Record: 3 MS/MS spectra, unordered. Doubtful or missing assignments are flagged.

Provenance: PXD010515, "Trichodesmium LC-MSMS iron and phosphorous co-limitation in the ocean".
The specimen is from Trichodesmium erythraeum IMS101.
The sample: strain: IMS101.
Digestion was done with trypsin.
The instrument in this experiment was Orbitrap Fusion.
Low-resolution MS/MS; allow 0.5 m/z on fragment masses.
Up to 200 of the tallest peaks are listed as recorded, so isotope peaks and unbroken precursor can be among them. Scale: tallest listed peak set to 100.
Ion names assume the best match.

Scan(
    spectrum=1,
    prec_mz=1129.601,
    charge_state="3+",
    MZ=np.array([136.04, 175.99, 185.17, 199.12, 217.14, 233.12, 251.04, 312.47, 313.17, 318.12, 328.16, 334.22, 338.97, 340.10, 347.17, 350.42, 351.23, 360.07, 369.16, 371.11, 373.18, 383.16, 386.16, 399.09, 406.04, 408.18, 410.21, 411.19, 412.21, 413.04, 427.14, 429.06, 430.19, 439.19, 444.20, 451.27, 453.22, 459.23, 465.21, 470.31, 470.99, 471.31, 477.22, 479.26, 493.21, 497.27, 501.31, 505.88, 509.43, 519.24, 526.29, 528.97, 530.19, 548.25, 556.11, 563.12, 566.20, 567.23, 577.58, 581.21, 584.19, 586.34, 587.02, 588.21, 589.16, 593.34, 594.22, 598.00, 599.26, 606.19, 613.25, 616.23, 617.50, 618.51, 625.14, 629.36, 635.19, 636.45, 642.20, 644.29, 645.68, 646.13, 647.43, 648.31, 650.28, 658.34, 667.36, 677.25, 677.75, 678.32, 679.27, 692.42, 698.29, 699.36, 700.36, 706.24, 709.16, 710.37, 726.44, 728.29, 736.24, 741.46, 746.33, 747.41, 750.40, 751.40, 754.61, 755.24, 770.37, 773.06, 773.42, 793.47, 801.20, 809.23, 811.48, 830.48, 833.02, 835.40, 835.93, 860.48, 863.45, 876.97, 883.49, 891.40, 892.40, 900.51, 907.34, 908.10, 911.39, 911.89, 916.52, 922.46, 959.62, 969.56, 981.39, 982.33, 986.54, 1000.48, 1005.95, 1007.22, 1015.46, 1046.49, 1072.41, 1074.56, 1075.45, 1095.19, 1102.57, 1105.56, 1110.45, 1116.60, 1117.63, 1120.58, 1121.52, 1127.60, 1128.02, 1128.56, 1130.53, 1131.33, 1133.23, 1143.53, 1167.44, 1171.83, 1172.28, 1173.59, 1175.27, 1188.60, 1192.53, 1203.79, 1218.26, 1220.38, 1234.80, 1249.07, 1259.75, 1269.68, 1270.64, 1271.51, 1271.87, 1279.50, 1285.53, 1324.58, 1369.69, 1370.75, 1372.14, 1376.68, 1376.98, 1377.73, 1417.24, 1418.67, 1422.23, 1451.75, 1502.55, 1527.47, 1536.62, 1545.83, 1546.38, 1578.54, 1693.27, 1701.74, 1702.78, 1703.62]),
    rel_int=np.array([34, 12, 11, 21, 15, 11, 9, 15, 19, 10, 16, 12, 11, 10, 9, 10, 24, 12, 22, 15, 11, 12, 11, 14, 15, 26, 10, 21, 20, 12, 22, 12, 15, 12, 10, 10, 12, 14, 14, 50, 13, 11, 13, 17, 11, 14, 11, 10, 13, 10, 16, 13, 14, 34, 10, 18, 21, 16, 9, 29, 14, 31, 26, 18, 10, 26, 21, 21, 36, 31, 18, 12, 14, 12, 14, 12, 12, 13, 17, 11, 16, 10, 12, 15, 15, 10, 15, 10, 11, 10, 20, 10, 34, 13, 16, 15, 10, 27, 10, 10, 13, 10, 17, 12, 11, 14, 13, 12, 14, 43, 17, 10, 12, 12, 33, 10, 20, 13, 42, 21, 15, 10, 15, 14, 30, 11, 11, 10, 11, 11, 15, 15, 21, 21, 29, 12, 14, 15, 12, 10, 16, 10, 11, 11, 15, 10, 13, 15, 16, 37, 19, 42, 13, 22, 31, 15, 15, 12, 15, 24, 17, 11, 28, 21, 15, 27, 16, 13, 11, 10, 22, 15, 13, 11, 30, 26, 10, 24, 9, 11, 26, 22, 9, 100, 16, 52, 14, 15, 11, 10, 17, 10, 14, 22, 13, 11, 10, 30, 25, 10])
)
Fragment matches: 136.04 imm(Y) | 251.04 a(2) | 373.18 y(3) | 453.22 y(4)-NH3 | 470.31 y(4) | 586.34 b(10)++ | 599.26 y(5) | 616.23 b(5) | 698.29 y(6) | 699.36 y(6) M+1 | 793.47 y(7)-H2O | 811.48 y(7) | 835.40 b(15)++ | 969.56 y(9) | 1005.95 b(18)++ | 1116.60 y(10) | 1117.63 y(10) M+1 | 1270.64 b(11) | 1271.51 b(11) M+1 | 1369.69 b(12) | 1370.75 b(12) M+1 | 1376.68 y(12)
Ranked matches:
1. DYLSHPFPTLVVGNEELVPYFSAIVEPLIK 90%
PTMs: none; Protein match: inositol-phosphate phosphatase (Tery_4756, Q10VL4)

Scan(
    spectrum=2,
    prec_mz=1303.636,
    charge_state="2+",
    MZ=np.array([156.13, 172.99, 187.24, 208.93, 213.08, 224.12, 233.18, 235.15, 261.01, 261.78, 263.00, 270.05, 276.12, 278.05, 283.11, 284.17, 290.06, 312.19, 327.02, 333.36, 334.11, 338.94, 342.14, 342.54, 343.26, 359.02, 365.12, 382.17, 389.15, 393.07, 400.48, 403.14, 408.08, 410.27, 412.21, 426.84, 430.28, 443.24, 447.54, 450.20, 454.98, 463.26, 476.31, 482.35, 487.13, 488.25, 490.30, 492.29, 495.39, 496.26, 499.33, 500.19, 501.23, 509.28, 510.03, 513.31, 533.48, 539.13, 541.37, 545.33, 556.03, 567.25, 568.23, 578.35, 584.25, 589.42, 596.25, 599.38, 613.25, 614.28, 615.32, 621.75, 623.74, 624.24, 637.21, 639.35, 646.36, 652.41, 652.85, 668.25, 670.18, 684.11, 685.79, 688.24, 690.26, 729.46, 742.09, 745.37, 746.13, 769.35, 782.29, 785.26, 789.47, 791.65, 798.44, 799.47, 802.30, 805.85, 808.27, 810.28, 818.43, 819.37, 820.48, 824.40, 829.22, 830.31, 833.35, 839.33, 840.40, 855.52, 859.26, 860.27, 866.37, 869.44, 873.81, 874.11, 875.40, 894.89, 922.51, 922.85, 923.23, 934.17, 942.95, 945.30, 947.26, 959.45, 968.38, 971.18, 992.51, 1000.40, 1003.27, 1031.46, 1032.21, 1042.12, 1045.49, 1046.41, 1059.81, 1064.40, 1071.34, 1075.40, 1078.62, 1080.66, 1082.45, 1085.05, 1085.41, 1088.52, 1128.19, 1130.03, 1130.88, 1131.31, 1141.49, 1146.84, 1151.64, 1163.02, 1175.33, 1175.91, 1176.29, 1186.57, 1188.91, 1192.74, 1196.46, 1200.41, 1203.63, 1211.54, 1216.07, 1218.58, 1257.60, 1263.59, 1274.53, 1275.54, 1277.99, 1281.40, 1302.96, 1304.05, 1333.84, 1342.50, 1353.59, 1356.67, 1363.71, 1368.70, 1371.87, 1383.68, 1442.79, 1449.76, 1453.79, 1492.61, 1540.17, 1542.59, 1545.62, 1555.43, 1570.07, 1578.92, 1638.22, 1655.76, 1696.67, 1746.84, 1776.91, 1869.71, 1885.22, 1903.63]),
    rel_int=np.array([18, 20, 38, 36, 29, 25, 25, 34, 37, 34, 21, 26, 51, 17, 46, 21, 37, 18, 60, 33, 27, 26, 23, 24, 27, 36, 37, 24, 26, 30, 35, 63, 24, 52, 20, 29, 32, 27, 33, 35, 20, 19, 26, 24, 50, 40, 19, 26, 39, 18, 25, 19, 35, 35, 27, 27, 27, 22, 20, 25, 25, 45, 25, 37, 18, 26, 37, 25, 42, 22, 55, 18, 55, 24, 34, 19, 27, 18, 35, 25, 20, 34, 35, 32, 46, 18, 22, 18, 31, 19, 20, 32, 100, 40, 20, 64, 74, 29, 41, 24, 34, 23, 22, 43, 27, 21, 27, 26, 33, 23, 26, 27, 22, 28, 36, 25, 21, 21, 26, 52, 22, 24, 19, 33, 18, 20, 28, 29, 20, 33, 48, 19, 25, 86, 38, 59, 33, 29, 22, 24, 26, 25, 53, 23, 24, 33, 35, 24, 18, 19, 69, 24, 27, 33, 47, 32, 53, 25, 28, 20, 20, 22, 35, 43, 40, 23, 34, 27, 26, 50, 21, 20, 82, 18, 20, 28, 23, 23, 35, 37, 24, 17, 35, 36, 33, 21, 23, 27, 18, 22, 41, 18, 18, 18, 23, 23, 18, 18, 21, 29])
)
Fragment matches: no assignments
Ranked matches: not identified

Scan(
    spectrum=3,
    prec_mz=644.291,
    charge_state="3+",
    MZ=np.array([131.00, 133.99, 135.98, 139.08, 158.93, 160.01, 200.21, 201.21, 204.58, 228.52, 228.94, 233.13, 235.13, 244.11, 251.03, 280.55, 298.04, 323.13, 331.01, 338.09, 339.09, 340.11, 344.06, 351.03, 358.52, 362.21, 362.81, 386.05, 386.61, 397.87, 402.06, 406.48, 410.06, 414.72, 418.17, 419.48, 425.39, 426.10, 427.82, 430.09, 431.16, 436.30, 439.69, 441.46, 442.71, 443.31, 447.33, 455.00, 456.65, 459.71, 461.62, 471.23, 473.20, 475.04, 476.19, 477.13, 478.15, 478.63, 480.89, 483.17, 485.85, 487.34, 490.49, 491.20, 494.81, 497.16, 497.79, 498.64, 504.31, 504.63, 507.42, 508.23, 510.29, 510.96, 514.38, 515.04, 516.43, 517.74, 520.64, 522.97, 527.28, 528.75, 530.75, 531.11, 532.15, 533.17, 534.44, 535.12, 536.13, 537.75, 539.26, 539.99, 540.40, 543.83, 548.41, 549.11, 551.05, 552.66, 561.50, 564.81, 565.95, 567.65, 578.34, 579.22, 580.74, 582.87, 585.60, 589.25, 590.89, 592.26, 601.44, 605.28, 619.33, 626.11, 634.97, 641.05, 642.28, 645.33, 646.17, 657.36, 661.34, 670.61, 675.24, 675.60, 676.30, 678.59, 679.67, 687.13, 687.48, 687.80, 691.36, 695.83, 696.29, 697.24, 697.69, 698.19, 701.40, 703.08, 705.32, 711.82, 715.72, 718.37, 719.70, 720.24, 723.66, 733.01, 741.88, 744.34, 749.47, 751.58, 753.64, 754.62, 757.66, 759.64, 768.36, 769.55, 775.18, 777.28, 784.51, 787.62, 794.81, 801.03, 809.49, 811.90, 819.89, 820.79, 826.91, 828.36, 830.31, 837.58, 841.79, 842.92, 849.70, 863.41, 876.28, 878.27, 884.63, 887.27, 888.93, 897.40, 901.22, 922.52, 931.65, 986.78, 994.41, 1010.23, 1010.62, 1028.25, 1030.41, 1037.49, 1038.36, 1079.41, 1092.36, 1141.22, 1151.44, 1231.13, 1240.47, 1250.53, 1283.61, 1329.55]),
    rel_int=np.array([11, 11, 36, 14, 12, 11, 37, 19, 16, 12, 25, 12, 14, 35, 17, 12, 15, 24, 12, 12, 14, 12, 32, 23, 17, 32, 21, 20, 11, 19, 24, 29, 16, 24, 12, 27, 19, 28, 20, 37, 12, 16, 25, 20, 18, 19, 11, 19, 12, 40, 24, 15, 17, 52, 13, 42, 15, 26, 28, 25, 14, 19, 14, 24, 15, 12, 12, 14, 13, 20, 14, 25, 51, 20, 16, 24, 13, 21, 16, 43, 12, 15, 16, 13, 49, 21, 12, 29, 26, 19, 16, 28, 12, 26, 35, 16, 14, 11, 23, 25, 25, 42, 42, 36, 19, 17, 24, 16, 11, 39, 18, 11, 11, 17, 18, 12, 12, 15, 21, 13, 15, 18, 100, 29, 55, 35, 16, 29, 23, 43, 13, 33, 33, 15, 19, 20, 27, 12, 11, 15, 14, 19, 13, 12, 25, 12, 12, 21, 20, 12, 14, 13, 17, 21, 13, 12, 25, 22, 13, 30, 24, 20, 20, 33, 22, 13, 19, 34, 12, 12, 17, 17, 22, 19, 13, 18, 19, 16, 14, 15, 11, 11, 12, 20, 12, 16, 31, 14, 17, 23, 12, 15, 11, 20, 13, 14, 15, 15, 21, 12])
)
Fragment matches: no assignments
Ranked matches: no reliable match